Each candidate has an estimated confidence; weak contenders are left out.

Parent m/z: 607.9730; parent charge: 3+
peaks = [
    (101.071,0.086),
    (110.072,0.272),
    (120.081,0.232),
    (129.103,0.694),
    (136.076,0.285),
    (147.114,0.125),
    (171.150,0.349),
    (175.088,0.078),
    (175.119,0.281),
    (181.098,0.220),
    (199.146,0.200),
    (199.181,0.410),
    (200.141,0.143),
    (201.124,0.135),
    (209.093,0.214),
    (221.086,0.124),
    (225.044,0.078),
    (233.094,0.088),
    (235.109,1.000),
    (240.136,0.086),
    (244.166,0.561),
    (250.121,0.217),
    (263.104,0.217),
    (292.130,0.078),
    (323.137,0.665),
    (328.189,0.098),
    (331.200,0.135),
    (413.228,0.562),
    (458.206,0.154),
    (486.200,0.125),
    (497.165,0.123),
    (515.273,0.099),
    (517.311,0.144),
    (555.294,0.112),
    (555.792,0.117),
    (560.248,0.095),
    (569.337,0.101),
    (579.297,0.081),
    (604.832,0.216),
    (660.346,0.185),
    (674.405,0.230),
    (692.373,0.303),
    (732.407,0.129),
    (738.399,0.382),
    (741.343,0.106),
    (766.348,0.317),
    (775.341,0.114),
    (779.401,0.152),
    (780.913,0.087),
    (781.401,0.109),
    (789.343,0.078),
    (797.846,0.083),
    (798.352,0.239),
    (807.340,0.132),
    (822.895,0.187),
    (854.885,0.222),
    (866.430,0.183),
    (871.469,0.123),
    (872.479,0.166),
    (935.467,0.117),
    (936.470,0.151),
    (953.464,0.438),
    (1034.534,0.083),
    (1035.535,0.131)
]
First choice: [Gln->pyro-Glu]-QPNYQVGDAKPLHM[Oxidation]PK
Certainty: 99%
Also possible: none found
PTMs: cyclisation to pyroglutamate on the N-terminus and oxidation on M14
Elemental formula: C81H124N22O24S
Theoretical neutral mass: 1820.8880 Da
Share of listed intensity explained: 35%
Backbone bonds with an ion: 8 of 15
Protein: Large ribosomal subunit protein bL28m (MRPL24, P36525)
Location: 35-50
Taxon: Saccharomyces cerevisiae
Measured neutral mass: 1820.897 Da
What each peak is: 101.071 is imm(Q), 110.072 is imm(H), 129.103 is y1-H2O+, 136.076 is imm(Y), 147.114 is y1+, 181.098 is a2+, 209.093 is b2+, 244.166 is y2+, 323.137 is b3+, 458.206 is a4+, 486.200 is b4+, 555.294 is y10++, 555.792 is y10++ isotope, 604.832 is y11++, 660.346 is y12-NH3++, 674.405 is y6-CH4SO+, 738.399 is y6+, 1035.535 is y9-NH3+
Probable second peptide in the scan: DFSSSPTYSPK/2 at m/z 608.28, with 263.104 is b2+, 331.200 is y3+, 779.401 is y7+, 866.430 is y8+, 953.464 is y9+

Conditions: The biological material was derived from Saccharomyces cerevisiae. Experimental condition: material: mitochondria; genotype: fmp40 deletion; method: Orbitrap Exploris 480, DDA positive mode. Proteolysis: trypsin. MS2 fragmentation method: HCD.